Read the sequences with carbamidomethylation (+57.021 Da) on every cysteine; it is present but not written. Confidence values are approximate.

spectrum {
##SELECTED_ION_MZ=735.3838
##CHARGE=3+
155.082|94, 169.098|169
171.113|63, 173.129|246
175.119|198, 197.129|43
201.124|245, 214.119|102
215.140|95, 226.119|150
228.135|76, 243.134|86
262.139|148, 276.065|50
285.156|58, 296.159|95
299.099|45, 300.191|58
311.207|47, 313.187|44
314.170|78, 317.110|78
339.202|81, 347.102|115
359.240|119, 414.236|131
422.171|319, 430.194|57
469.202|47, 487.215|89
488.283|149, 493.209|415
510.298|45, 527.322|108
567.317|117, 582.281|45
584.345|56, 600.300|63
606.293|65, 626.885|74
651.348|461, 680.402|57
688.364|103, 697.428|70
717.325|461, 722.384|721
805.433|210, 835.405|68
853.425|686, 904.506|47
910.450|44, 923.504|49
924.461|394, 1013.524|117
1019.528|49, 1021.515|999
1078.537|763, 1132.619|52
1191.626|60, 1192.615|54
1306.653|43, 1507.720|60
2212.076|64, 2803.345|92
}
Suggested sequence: TVVNIGIGGSDLGPAMAYEALR (prob. 99%)
Modified residues: none
Elemental formula: C96H158N26O31S
Monoisotopic mass: 2203.1307 Da
Bond coverage: 17 of 21
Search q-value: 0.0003
Protein's organism: Streptomyces rimosus
Neutral mass: 2203.130 Da
Annotated peaks: 155.082 [GP internal]; 169.098 [PA internal]; 171.113 [IG internal]; 173.129 [a2+]; 175.119 [y1+]; 201.124 [b2+]; 214.119 [VN internal]; 226.119 [GPA internal]; 228.135 [NI internal]; 285.156 [NIG internal]; 296.159 [EAL-H2O internal]; 300.191 [b3+]; 313.187 [VVN internal]; 314.170 [EAL internal]; 317.110 [GGSD internal]; 339.202 [LGPA internal]; 359.240 [y3+]; 414.236 [b4+]; 488.283 [y4+]; 510.298 [b5-NH3+]; 527.322 [b5+]; 567.317 [b6-NH3+]; 584.345 [b6+]; 651.348 [y5+]; 680.402 [b7-NH3+]; 697.428 [b7+]; 722.384 [y6+]; 835.405 [y7-H2O+]; 853.425 [y7+]; 924.461 [y8+]; 1013.524 [b11+]; 1021.515 [y9+]; 1078.537 [y10+]; 1191.626 [y11+]; 1306.653 [y12+]; 1507.720 [y15+]

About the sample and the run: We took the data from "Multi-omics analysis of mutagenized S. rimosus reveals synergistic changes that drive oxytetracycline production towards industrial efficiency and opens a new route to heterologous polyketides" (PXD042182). The material is from Streptomyces rimosus subsp. rimosus. Glass-bead lysis in ammonium bicarbonate, trifluoroethanol, DTT/iodoacetamide, trypsin digestion, SepPak cleanup; nanoLC C18 67 min gradient on Q Exactive Plus, data-dependent top 10 HCD; MaxQuant label-free quantification. The sample: material: cells. The peptides come from proteins digested with trypsin. These are deconvoluted peaks, so an ion of higher charge, the precursor included, can appear at its 1+ m/z.